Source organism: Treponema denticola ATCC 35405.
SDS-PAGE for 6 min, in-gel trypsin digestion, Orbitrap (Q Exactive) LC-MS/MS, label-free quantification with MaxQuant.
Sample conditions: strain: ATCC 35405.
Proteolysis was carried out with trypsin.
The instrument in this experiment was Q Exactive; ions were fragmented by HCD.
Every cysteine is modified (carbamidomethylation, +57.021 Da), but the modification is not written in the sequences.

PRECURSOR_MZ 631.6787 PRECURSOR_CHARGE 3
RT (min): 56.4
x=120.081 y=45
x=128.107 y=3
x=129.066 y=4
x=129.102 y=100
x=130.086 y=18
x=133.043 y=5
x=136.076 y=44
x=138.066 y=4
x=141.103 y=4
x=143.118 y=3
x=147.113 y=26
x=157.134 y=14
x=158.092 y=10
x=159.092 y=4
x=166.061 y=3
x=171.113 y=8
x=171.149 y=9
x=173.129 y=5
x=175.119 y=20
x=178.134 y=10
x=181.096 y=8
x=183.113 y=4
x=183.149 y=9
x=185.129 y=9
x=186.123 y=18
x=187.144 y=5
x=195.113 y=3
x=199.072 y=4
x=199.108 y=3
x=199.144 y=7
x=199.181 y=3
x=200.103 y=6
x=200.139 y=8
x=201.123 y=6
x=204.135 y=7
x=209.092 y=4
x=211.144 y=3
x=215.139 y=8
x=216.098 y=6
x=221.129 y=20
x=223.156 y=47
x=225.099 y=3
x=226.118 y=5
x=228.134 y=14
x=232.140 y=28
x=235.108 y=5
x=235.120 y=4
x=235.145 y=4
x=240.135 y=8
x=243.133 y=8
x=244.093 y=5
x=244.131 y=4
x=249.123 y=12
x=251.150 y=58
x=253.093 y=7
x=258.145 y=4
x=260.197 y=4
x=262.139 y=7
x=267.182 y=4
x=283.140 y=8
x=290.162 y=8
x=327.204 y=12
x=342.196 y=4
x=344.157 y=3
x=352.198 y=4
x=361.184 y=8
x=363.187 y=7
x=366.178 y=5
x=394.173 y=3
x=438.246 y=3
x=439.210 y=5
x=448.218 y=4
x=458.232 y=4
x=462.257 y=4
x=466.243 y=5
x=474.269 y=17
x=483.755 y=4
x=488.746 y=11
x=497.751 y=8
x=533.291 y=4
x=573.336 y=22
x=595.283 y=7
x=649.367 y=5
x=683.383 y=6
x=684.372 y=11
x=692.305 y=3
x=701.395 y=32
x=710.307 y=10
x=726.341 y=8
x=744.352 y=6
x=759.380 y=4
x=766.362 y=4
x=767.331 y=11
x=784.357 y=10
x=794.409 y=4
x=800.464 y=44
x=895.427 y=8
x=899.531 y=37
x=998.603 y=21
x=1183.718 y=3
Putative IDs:
#1 HLTNEDGKVVVQVIEGR | 99%
PTMs: none
Chemical formula: C81H137N25O27
Calculated monoisotopic mass: 1892.0116 Da
Precursor mass error: +1.4 ppm
Matched intensity: 51%
Backbone bonds with an ion: 15 of 16
From protein: Lipoprotein (TDE_0940, Q73P59)
Position in protein: 58-74
Precursor neutral mass: 1892.014 Da
Stretches of unproven order: H1-L2
Peak identities: {"158.092": "y_1-NH3", "171.149": "internal VV-CO", "175.119": "y_1", "181.096": "y_3(2+)", "186.123": "internal GK", "187.144": "internal LT-CO", "199.144": "internal VV", "200.139": "internal VQ-CO", "215.139": "internal LT", "216.098": "internal TN", "223.156": "a_2", "228.134": "internal VQ", "232.140": "y_2", "243.133": "internal IE", "244.093": "internal NE", "251.150": "b_2", "327.204": "internal VVQ", "342.196": "y_6-H2O(2+)", "344.157": "y_3-NH3", "352.198": "b_3", "361.184": "y_3", "438.246": "a_4", "439.210": "b_8-H2O(2+)", "448.218": "b_8(2+)", "466.243": "b_4", "474.269": "y_4", "488.746": "b_9-H2O(2+)", "497.751": "b_9(2+)", "573.336": "y_5", "595.283": "b_5", "683.383": "y_6-H2O", "684.372": "y_6-NH3", "692.305": "b_6-H2O", "701.395": "y_6", "710.307": "b_6", "767.331": "b_7", "800.464": "y_7", "895.427": "b_8", "899.531": "y_8", "998.603": "y_9", "1183.718": "y_11"}